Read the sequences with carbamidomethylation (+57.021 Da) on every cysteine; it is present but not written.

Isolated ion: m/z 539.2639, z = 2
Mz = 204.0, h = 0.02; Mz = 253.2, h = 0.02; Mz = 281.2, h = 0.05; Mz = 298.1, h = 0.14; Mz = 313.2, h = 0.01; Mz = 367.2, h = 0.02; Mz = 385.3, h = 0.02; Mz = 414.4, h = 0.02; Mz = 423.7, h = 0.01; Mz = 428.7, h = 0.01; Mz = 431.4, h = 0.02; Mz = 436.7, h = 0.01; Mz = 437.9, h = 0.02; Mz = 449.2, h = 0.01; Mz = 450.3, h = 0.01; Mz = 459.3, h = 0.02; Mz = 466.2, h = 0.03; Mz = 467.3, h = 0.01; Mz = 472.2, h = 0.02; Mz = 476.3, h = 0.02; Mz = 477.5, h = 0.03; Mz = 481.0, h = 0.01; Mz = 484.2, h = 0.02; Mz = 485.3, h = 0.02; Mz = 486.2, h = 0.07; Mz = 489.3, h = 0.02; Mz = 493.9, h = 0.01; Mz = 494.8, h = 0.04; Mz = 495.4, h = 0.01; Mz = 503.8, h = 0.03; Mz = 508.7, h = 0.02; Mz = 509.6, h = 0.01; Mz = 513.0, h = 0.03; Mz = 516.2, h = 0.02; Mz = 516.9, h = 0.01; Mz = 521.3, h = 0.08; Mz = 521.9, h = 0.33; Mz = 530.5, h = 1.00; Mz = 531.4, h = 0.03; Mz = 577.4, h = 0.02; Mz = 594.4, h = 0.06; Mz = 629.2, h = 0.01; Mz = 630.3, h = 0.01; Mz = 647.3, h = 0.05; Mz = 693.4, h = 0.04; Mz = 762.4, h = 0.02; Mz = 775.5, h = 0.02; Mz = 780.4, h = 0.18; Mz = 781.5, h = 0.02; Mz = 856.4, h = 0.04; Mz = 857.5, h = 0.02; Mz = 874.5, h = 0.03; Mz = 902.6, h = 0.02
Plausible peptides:
#1 CHSVYKVNA, very high
Calculated mass: 1076.5073 Da
Bonds covered: 6 of 8
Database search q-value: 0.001
Species: Saccharomyces cerevisiae
Measured neutral mass: 1076.513 Da
Order not fixed by the main ion series: C1-H2, K6-V7
Fragment matches: {"b2": 298.1, "b4-H2O": 466.2, "b8++": 494.8, "parent-H2O++": 530.5, "y5-NH3": 577.4, "y5": 594.4, "b5": 647.3, "y6": 693.4, "y7": 780.4, "y7 M+1": 781.5, "b7-H2O": 856.4, "b7": 874.5}

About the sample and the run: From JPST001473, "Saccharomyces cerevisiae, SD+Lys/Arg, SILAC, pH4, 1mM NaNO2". The sample under study is from Saccharomyces cerevisiae. The sample: material: whole cells; medium: SD medium pH 4.0 with arginine and lysine; time: 1 h; extract: SDS-PAGE gel slice, trypsin digest; silac mix: light untreated control and heavy 1 mM NaNO2. Proteolytic enzyme: trypsin. MS2 spectra: CID, acquired on LTQ Orbitrap. Expect fragment mass errors of up to 0.5 m/z.